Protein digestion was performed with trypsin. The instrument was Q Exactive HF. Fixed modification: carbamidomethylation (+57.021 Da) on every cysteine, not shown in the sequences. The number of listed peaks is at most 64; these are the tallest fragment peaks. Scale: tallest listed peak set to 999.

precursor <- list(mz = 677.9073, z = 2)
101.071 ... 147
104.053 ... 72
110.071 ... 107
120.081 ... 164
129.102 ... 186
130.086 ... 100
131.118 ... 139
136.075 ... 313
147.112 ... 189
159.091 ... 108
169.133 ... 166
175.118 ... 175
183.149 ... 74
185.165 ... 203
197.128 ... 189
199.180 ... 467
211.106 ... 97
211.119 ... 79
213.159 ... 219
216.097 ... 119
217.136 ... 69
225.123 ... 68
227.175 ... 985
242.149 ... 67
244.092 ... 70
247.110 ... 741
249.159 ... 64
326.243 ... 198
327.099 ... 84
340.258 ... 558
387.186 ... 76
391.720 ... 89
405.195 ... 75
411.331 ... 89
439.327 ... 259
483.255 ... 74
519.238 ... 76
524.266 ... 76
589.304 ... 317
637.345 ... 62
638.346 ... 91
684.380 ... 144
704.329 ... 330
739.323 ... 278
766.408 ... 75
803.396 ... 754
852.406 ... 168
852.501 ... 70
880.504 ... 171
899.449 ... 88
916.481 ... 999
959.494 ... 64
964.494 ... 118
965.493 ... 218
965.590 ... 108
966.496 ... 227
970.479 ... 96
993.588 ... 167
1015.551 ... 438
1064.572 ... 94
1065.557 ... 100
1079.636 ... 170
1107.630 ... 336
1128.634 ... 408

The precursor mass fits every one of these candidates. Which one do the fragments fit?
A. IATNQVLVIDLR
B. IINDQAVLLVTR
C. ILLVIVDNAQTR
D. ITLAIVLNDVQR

Best fit: C
How many b and y ions match? 1 for A, 4 for B, 11 for C and 1 for D.

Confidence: almost certain, 99%
Matched peaks:
101.071: immonium Q
175.118: y1
185.165: int(LV-CO)
199.180: a2
213.159: int(LV)
227.175: b2
326.243: int(LLV)
340.258: b3
411.331: a4
439.327: b4
589.304: y5
704.329: y6
803.396: y7
899.449: y8-NH3
916.481: y8
1015.551: y9
1079.636: b10
1128.634: y10
Probably co-isolated: IMAHAIQQAVLLGYNEEK (3+), giving y1 147.112, y3 405.195, y4 519.238, b5 524.266, b6 637.345, y6 739.323, y7 852.406, b9 964.494, y8 965.493